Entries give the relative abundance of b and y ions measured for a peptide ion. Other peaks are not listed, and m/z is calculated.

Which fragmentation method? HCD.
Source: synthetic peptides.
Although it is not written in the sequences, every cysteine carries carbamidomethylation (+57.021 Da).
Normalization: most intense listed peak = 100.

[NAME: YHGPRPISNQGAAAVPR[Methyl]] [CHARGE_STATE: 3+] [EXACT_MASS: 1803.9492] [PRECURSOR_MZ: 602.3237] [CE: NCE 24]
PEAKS
286.187; 39 [y2]
301.130; 45 [b2]
358.151; 8 [b3]
385.256; 3 [y3]
411.224; 2 [b7(2+)]
456.293; 14 [y4]
511.762; 3 [b9(2+)]
527.330; 26 [y5]
575.791; 16 [b10(2+)]
598.367; 10 [y6]
604.302; 17 [b11(2+)]
639.821; 25 [b12(2+)]
655.389; 22 [y7]
675.339; 11 [b13(2+)]
710.858; 3 [b14(2+)]
724.410; 17 [y14(2+)]
752.921; 100 [y15(2+)]
1022.517; 3 [b9]
END

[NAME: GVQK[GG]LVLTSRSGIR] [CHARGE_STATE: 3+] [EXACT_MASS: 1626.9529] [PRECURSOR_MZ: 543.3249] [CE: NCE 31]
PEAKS
157.097; 12 [b2]
175.119; 5 [y1]
285.156; 5 [b3]
338.198; 2 [y6(2+)]
388.722; 11 [y7(2+)]
432.257; 1 [y4]
445.264; 19 [y8(2+)]
494.799; 38 [y9(2+)]
527.294; 4 [b4]
551.341; 64 [y10(2+)]
640.378; 2 [b5]
672.410; 72 [y11(2+)]
727.428; 4 [b13(2+)]
736.439; 100 [y12(2+)]
739.446; 2 [b6]
END

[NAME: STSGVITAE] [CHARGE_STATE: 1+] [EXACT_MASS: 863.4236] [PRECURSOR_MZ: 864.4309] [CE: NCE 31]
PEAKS
148.060; 15 [y1]
189.087; 8 [b2]
219.098; 38 [y2]
320.145; 19 [y3]
333.140; 41 [b4]
432.209; 100 [b5]
433.229; 24 [y4]
545.293; 29 [b6]
646.341; 16 [b7]
717.378; 10 [b8]
END

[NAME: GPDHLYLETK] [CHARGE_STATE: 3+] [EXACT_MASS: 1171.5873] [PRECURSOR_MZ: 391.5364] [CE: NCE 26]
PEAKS
147.113; 28 [y1]
155.081; 11 [b2]
204.087; 3 [b4(2+)]
245.647; 7 [y4(2+)]
248.160; 100 [y2]
260.629; 2 [b5(2+)]
270.108; 2 [b3]
327.179; 5 [y5(2+)]
342.161; 6 [b6(2+)]
377.203; 31 [y3]
383.721; 3 [y6(2+)]
398.703; 1 [b7(2+)]
407.167; 19 [b4]
452.250; 21 [y7(2+)]
463.224; 19 [b8(2+)]
490.287; 73 [y4]
509.764; 72 [y8(2+)]
520.251; 17 [b5]
558.290; 19 [y9(2+)]
653.350; 47 [y5]
683.315; 28 [b6]
766.435; 24 [y6]
796.399; 6 [b7]
903.493; 2 [y7]
925.441; 2 [b8]
END

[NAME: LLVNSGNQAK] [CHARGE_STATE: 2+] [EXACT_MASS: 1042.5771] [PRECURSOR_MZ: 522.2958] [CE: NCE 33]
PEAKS
147.113; 24 [y1]
218.150; 7 [y2]
227.175; 90 [b2]
346.208; 7 [y3]
517.273; 21 [y5]
604.305; 50 [y6]
718.348; 100 [y7]
817.416; 99 [y8]
930.500; 17 [y9]
END

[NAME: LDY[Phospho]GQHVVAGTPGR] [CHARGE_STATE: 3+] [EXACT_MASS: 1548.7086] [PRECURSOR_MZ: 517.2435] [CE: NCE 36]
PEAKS
175.119; 11 [y1]
229.118; 9 [b2]
232.140; 1 [y2]
329.193; 21 [y3]
397.647; 32 [b6(2+)]
430.241; 4 [y4]
447.181; 6 [b7(2+)]
447.251; 8 [y9(2+)]
472.148; 6 [b3]
487.262; 28 [y5]
529.169; 3 [b4]
539.791; 4 [y11(2+)]
558.299; 72 [y6]
657.228; 13 [b5]
657.368; 100 [y7]
661.306; 9 [y12(2+)]
718.820; 16 [y13(2+)]
756.436; 34 [y8]
794.287; 21 [b6]
893.495; 12 [y9]
END

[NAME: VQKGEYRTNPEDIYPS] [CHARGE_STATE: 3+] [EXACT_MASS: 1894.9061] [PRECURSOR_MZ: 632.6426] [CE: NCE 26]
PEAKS
203.103; 100 [y2]
228.134; 7 [b2]
366.166; 5 [y3]
651.826; 2 [b11(2+)]
709.339; 30 [b12(2+)]
765.881; 41 [b13(2+)]
847.413; 40 [b14(2+)]
END